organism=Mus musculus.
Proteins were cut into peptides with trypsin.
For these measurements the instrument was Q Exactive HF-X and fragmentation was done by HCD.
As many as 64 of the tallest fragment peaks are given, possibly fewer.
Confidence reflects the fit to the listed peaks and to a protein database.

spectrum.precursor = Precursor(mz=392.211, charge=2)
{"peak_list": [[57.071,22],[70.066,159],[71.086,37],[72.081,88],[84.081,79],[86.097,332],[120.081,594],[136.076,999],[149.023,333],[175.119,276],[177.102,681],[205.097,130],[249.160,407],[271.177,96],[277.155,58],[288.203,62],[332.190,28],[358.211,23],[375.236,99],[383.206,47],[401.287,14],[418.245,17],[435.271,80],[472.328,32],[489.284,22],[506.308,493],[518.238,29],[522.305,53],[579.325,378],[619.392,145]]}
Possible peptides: {"GFGFSLR": "moderate", "GFGFSIR": "very low"}
Leucine and isoleucine cannot be told apart here.
Observed mass: 782.407 Da
Fragment matches, assuming the first: y1 at 175.119, y2 at 288.203, y3 at 375.236, y4 at 522.305, y5 at 579.325, b2 at 205.097, y2-NH3 at 271.177, y3-NH3 at 358.211, a2 at 177.102, p-H2O^2 at 383.206, imm(L/I) at 86.097, imm(F) at 120.081